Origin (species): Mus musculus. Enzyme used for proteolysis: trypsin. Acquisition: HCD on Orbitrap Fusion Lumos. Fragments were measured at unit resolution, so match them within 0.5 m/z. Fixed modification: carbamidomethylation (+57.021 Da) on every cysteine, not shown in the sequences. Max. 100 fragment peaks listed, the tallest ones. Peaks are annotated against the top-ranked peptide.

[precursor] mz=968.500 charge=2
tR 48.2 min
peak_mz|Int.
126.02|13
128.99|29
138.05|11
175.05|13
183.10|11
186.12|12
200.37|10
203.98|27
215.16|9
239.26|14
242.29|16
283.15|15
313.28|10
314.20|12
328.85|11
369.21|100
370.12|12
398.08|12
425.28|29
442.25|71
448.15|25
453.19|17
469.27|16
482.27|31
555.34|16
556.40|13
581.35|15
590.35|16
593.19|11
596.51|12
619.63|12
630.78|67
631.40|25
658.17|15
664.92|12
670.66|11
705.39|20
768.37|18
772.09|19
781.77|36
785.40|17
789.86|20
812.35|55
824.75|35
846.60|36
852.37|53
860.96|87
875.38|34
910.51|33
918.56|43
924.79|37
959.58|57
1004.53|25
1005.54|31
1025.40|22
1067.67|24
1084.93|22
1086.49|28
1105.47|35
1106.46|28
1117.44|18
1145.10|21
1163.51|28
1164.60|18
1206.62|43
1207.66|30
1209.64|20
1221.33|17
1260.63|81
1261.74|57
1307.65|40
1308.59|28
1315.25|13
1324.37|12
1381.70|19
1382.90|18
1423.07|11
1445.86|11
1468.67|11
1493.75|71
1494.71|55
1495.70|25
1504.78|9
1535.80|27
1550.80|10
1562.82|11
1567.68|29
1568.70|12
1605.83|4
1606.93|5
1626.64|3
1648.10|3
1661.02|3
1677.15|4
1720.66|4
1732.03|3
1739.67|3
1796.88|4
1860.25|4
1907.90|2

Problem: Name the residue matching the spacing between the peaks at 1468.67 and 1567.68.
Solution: The spacing of 99.01 matches valine (V), whose residue mass is 99.07.

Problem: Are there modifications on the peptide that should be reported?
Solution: Modifications to report: none.

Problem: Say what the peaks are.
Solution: 369.21: y3 +PPR | 555.34: y5 +SV | 1163.51: y11 | 1260.63: y12 +P | 630.78: y12++ | 1504.78: y14 +PF | 781.77: y15++ +G | 824.75: y16++ +S | 924.79: y18++ +SI | 1381.70: b14 | 1468.67: b15 +S | 1567.68: b16 +V | 658.17: b7-H2O | 852.37: b9-H2O | 175.05: b2 or y1 | 959.58: precursor-H2O++ | 370.12: y3 iso1 | 1164.60: y11 iso1 | 1261.74: y12 iso1 | 1382.90: b14 iso1 | 1568.70: b16 iso1

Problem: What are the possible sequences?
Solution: SSISGPFPPSSSLHSVPPR - 99%

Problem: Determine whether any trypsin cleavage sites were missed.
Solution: None present.

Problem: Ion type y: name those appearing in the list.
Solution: y3, y5, y11, y12, y14, y15, y16 and y18.